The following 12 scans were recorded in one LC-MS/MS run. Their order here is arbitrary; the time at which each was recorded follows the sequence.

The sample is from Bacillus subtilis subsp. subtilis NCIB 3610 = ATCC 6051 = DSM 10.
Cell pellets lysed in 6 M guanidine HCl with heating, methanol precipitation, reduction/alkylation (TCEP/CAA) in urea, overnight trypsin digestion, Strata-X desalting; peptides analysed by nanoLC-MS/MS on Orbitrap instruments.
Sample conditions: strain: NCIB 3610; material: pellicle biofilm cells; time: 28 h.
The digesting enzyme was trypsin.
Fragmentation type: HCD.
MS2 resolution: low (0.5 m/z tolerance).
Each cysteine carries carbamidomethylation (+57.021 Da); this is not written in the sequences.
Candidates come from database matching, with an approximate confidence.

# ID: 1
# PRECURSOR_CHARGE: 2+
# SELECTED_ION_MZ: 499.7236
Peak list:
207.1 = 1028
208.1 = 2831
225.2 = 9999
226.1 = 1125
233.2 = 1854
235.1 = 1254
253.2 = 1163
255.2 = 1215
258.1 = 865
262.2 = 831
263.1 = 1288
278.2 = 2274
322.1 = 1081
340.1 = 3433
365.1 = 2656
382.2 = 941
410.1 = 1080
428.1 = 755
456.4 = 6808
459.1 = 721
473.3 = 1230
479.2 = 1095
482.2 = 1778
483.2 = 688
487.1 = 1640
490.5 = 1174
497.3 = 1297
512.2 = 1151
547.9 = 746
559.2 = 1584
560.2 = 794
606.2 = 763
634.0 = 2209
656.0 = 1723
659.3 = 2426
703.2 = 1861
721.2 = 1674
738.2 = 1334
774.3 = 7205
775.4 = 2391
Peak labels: 207.1 = b2-H2O, 225.2 = b2, 278.2 = y2, 322.1 = b3-H2O, 340.1 = b3, 365.1 = y3, 456.4 = y7^2, 459.1 = a4, 487.1 = b4, 490.5 = precursor-H2O^2, 512.2 = y4, 606.2 = a5, 659.3 = y5, 703.2 = b6-H2O, 721.2 = b6, 774.3 = y6, 775.4 = y6 13C
Best candidate: SHDFFSMK (almost certain)
RT: 31.2 min

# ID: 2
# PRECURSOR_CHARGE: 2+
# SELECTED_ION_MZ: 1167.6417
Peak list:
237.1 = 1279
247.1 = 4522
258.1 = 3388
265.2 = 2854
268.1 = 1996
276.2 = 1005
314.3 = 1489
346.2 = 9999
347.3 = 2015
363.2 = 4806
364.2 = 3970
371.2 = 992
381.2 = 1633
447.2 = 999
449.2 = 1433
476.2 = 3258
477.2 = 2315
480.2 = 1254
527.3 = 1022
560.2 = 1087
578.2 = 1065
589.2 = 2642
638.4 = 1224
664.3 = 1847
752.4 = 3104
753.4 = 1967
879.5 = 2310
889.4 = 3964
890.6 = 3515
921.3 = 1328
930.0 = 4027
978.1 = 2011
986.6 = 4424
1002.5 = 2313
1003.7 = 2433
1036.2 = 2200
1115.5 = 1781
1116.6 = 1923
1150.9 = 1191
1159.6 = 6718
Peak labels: 237.1 = a2, 247.1 = b2-H2O, 258.1 = y2-H2O, 265.2 = b2, 276.2 = y2, 346.2 = b3-H2O, 363.2 = y3, 449.2 = a4, 476.2 = y4, 560.2 = b5-H2O, 578.2 = b5, 589.2 = y5, 752.4 = y6, 753.4 = y6 13C, 889.4 = y7, 930.0 = b17^2 or y17^2, 1002.5 = y8, 1115.5 = y9
Best candidate: YTVLTGNQTGALLLHYLLSEK (almost certain)
RT: 62.6 min

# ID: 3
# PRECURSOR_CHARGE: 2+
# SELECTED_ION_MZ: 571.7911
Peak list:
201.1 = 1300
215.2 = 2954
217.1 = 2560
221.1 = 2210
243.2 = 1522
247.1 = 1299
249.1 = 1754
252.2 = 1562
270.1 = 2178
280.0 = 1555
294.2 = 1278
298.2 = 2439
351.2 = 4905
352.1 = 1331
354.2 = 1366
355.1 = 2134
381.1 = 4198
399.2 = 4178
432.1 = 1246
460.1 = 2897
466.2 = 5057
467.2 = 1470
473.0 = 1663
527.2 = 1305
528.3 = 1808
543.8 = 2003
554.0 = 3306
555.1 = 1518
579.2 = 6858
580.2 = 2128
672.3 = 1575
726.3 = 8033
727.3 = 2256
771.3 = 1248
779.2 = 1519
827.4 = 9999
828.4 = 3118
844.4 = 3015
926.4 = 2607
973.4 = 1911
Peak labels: 217.1 = b2, 294.2 = y2, 298.2 = b3-H2O, 351.2 = y3, 352.1 = y3 13C, 399.2 = b4-H2O, 466.2 = y4, 467.2 = y4 13C, 579.2 = y5, 580.2 = y5 13C, 726.3 = y6, 727.3 = y6 13C, 827.4 = y7, 828.4 = y7 13C, 926.4 = y8
Best candidate: ESVTFIDGFK (almost certain)
RT: 43.5 min

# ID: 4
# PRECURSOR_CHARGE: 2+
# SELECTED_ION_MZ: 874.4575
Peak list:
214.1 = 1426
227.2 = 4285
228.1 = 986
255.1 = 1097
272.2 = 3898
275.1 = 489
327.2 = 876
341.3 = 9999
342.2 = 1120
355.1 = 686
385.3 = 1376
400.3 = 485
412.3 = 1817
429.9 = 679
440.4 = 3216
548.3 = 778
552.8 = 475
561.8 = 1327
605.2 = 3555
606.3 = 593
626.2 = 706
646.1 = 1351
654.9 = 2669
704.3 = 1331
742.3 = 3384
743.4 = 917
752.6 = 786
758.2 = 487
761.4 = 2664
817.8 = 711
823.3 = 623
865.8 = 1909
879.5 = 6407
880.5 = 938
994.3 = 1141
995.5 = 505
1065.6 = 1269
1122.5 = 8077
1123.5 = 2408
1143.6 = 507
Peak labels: 227.2 = b2, 255.1 = y2-NH3, 272.2 = y2, 341.3 = b3, 385.3 = y3, 412.3 = a4, 440.4 = b4 or y7^2, 548.3 = y4, 552.8 = y10-H2O^2, 561.8 = y10^2, 605.2 = y5, 606.3 = y5 13C, 654.9 = y11^2, 704.3 = y12^2, 742.3 = y6, 743.4 = y6 13C, 752.6 = y13-H2O^2, 761.4 = y13^2, 817.8 = y14^2, 865.8 = precursor-H2O^2, 879.5 = y7, 880.5 = y7 13C, 1065.6 = y9, 1122.5 = y10, 1123.5 = y10 13C, 1143.6 = b10
Best candidate: LINVWGADHHGYIPR (almost certain)
RT: 36.8 min

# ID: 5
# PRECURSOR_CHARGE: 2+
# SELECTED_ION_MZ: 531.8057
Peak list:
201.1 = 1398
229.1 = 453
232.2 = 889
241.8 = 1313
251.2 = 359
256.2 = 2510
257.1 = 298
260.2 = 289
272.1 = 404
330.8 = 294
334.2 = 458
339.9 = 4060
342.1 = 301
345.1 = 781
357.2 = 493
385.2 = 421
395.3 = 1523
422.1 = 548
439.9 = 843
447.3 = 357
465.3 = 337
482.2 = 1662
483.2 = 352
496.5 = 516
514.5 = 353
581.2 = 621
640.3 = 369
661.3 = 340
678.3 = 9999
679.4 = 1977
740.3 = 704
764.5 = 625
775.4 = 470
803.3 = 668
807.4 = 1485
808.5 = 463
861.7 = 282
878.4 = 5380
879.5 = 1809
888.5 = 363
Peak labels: 232.2 = y2, 256.2 = b3, 339.9 = y6^2, 345.1 = y3, 357.2 = a4, 385.2 = b4, 395.3 = y7-H2O^2, 439.9 = y8^2, 482.2 = y4, 483.2 = y4 13C, 661.3 = y6-NH3, 678.3 = y6, 679.4 = y6 13C, 807.4 = y7, 808.5 = y7 13C, 878.4 = y8, 879.5 = y8 13C, 888.5 = b9
Best candidate: AIAEPVHIGR (almost certain)
RT: 28.1 min

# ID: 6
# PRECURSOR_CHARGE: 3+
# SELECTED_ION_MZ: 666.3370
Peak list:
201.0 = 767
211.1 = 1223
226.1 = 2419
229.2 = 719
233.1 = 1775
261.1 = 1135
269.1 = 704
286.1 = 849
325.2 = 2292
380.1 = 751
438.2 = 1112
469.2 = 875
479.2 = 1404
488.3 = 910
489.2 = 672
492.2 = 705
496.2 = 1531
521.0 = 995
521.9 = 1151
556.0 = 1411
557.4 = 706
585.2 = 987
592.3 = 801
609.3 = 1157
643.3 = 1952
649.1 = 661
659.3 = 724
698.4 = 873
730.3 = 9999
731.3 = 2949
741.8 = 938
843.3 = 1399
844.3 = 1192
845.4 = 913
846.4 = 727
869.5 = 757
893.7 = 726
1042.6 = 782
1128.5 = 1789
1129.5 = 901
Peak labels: 269.1 = b3, 380.1 = b4-NH3, 469.2 = y3, 479.2 = y8^2 or b5-NH3, 496.2 = b5, 521.0 = b10^2, 592.3 = b6-NH3, 609.3 = b6, 643.3 = y5, 730.3 = y6, 731.3 = y6 13C, 843.3 = y7, 869.5 = b8, 1128.5 = y10, 1129.5 = y10 13C
Best candidate: GNPQVIFIGNNISSSYMR (almost certain)
RT: 48.5 min

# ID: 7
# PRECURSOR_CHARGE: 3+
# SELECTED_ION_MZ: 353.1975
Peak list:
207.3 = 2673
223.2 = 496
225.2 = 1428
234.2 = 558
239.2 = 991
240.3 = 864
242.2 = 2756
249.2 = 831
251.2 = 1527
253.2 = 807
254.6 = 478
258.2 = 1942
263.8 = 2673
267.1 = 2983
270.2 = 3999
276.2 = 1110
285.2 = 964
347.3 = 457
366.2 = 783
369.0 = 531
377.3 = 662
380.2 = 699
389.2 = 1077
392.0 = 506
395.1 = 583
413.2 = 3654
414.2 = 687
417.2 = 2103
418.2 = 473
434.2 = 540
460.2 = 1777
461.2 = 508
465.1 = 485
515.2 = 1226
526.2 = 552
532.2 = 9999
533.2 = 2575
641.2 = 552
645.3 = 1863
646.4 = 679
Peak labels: 207.3 = y3^2, 242.2 = a2, 253.2 = b2-NH3, 254.6 = y4-H2O^2, 263.8 = y4^2, 267.1 = b4^2, 270.2 = b2, 276.2 = y2, 389.2 = a3, 413.2 = y3, 414.2 = y3 13C, 417.2 = b3, 418.2 = b3 13C, 526.2 = y4, 532.2 = b4, 533.2 = b4 13C, 645.3 = b5, 646.4 = b5 13C
Best candidate: RIFDLHEK (almost certain)
RT: 24.4 min

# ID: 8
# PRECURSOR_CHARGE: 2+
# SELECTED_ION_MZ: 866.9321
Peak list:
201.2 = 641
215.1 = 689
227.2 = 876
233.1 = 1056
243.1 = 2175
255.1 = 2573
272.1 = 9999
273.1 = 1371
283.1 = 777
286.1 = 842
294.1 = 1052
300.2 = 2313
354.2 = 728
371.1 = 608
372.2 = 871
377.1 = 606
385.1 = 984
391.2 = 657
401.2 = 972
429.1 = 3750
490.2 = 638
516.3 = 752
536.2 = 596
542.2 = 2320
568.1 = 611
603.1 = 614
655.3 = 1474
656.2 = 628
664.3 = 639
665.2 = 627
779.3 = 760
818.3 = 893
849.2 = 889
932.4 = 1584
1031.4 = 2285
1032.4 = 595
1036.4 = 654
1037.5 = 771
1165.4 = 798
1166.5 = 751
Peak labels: 243.1 = y2, 272.1 = a2, 283.1 = b2-NH3, 300.2 = b2, 354.2 = y3-H2O, 372.2 = y3, 401.2 = b3, 429.1 = y4, 542.2 = y5, 655.3 = y6, 656.2 = y6 13C, 818.3 = y7, 932.4 = y8, 1031.4 = y9, 1032.4 = y9 13C
Best candidate: WITDSVVNYIIGESH (almost certain)
RT: 61.1 min

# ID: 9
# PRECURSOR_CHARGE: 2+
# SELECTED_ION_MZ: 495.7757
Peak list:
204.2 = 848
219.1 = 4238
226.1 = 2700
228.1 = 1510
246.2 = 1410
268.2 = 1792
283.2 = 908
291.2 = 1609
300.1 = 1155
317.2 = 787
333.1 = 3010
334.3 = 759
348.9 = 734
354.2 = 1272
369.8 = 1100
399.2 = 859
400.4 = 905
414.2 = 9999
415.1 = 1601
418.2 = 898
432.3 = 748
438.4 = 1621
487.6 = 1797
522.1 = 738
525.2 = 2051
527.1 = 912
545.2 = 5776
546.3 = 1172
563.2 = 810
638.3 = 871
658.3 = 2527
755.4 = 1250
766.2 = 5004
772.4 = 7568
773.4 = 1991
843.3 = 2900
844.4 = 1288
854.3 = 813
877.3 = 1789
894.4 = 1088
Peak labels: 219.1 = b2, 228.1 = y2-H2O, 246.2 = y2, 300.1 = y3-NH3, 317.2 = y3, 333.1 = b3, 414.2 = y4, 415.1 = y4 13C, 418.2 = a4, 545.2 = y5, 546.3 = y5 13C, 658.3 = y6, 755.4 = y7-NH3, 772.4 = y7, 773.4 = y7 13C, 843.3 = y8
Best candidate: FANIMPAVK (almost certain)
RT: 38.5 min

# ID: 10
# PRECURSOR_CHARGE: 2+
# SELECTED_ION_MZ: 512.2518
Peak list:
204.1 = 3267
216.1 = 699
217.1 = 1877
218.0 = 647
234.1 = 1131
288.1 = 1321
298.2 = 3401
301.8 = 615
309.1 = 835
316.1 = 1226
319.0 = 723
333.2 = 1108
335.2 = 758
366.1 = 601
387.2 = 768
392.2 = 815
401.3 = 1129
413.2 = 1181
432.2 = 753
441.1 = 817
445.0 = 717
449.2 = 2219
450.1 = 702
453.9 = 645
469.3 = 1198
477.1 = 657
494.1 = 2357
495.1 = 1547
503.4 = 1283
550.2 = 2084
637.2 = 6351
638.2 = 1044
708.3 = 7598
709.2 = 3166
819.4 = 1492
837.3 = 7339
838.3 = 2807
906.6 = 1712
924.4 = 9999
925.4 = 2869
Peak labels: 216.1 = y2-H2O, 217.1 = y2-NH3, 234.1 = y2, 288.1 = a3, 298.2 = b3-H2O, 316.1 = b3, 319.0 = y6^2, 335.2 = y3, 387.2 = b4, 432.2 = y4-NH3, 449.2 = y4, 450.1 = y4 13C, 503.4 = precursor-H2O^2, 550.2 = y5, 637.2 = y6, 638.2 = y6 13C, 708.3 = y7, 709.2 = y7 13C, 819.4 = y8-H2O, 837.3 = y8, 838.3 = y8 13C, 924.4 = y9, 925.4 = y9 13C
Best candidate: VSEASTNTSK (almost certain)
RT: 14.3 min

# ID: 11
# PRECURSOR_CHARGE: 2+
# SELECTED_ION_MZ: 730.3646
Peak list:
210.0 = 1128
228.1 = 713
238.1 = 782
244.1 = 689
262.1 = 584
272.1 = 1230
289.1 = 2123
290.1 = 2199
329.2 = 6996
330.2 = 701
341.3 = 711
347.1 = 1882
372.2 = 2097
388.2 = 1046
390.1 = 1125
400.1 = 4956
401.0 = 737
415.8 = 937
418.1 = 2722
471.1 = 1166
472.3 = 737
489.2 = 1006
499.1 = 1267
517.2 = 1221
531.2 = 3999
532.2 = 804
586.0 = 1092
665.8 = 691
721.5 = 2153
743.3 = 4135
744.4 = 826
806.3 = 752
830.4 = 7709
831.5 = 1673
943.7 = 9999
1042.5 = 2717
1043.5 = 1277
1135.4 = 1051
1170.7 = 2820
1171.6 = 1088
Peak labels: 262.1 = a2, 272.1 = b2-H2O or y2-H2O, 290.1 = y2 or b2, 329.2 = b3-H2O, 347.1 = b3, 372.2 = y6^2, 390.1 = a4, 400.1 = b4-H2O, 401.0 = b4-H2O 13C, 415.8 = y7^2, 418.1 = b4, 489.2 = a5, 499.1 = b5-H2O, 517.2 = b5, 531.2 = y4, 532.2 = y4 13C, 586.0 = y11^2 or b11^2, 665.8 = y12^2, 721.5 = precursor-H2O^2, 743.3 = y6, 744.4 = y6 13C, 830.4 = y7, 831.5 = y7 13C, 943.7 = y8, 1042.5 = y9, 1043.5 = y9 13C, 1170.7 = y11 or b11
Best candidate: ECGAVISPDKIDR (almost certain)
RT: 27.3 min

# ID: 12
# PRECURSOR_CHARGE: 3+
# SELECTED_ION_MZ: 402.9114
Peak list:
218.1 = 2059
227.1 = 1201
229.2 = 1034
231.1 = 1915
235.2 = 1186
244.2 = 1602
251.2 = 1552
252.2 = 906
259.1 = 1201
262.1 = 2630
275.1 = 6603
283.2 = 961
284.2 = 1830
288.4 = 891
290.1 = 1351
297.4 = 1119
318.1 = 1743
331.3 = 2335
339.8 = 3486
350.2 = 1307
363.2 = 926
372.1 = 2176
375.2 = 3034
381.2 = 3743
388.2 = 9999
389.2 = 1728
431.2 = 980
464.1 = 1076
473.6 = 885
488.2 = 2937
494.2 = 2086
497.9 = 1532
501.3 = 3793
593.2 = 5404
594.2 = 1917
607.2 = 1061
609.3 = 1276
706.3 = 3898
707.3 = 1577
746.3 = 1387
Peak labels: 218.1 = y2, 251.2 = y5^2, 275.1 = y3, 297.4 = b5^2, 350.2 = b3, 388.2 = y4, 389.2 = y4 13C, 464.1 = b4, 497.9 = y9^2, 501.3 = y5, 593.2 = b5, 594.2 = b5 13C, 706.3 = b6, 707.3 = b6 13C
Best candidate: VLHNELILGAK (almost certain)
RT: 32.5 min